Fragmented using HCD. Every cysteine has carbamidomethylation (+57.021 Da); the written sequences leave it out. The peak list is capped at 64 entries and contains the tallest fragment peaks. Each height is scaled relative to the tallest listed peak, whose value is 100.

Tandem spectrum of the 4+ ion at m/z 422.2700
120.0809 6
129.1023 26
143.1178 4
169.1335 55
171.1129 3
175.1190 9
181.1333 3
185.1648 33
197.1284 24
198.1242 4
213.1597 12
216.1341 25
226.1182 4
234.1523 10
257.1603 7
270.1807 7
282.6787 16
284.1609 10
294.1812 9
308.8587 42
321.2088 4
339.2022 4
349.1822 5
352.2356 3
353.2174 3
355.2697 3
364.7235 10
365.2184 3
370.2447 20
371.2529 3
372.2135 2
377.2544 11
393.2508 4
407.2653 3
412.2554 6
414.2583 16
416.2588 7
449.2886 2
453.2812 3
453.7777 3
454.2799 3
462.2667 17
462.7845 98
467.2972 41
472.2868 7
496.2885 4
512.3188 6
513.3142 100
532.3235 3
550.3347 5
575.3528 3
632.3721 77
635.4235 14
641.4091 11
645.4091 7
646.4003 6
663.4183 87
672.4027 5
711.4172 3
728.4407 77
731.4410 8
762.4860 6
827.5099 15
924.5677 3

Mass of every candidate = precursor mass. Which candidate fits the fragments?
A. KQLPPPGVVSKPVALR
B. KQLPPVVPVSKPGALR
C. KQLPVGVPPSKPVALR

Best fit: B

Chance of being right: 0.90
Peak labels:
mz,ion
120.0809,b2-H2O²⁺
169.1335,internal PV-CO
175.1190,y1
197.1284,internal PV
198.1242,internal SK-H2O
216.1341,internal SK
226.1182,internal PGA
234.1523,b4²⁺
257.1603,b2
282.6787,b5²⁺
284.1609,internal PVS
294.1812,internal PPV
308.8587,y9³⁺
321.2088,y6²⁺
339.2022,internal QLP
352.2356,b3-H2O
353.2174,b3-NH3
364.7235,y7²⁺
370.2447,b3
393.2508,internal PPVV
407.2653,internal LPPV
412.2554,internal PVSK
414.2583,y8²⁺
416.2588,y4
449.2886,b4-H2O
453.7777,y9-H2O²⁺
454.2799,y9-H2O²⁺+i
462.7845,y9²⁺
467.2972,b4
496.2885,y5-NH3
512.3188,y10²⁺
513.3142,y5
635.4235,a6
641.4091,y6
645.4091,b6-H2O
663.4183,b6
711.4172,y7-NH3
728.4407,y7
762.4860,b7
827.5099,y8
924.5677,y9